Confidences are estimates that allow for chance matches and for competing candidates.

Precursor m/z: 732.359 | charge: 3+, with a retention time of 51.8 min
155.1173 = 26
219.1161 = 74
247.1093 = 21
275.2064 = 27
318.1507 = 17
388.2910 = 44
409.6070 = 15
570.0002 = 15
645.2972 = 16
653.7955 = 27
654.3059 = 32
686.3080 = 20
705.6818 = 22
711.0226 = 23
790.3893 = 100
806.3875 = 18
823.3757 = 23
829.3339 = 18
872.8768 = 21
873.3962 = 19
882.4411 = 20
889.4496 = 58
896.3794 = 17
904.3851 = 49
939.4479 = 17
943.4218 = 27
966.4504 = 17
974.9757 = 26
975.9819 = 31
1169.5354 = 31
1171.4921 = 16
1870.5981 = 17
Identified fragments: 275.2064 [y2 +KK] | 388.2910 [y3 +L] | 790.3893 [y7] | 889.4496 [y8 +V] | 939.4479 [y16(2+)] | 974.9757 [y17(2+) +A] | 247.1093 [b2 +M(ox)V] | 318.1507 [b3 +A] | 829.3339 [b7] | 1169.5354 [b10 +LLN] | 653.7955 [b11(2+) +H] | 904.3851 [b16(2+)] | 966.4504 [y17-NH3(2+)] | 645.2972 [b11-NH3(2+)] | 219.1161 [a2] | 711.0226 [precursor-CH4SO(3+)]
Sequence: M(ox)VADHQMLLNHVGDDDLKK
Probability: 90%
Runners-up: n/a
Formula: C92H151N27O31S2
Share of listed intensity explained: 63%
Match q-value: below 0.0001
Protein: DUF3231 family protein (BATR1942_00400, A0ABN3Z5Q1)
Protein positions: 31-49
Taxon: Bacillus atrophaeus
Precursor neutral mass: 2194.055 Da
Residues the ladder does not order: M1-V2, D4-M7, L8-N10, G13-D16

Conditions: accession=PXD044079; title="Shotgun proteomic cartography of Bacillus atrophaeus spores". Material from Bacillus atrophaeus ATCC 9372 was analysed. Proteolysis: trypsin. MS used: Q Exactive HF.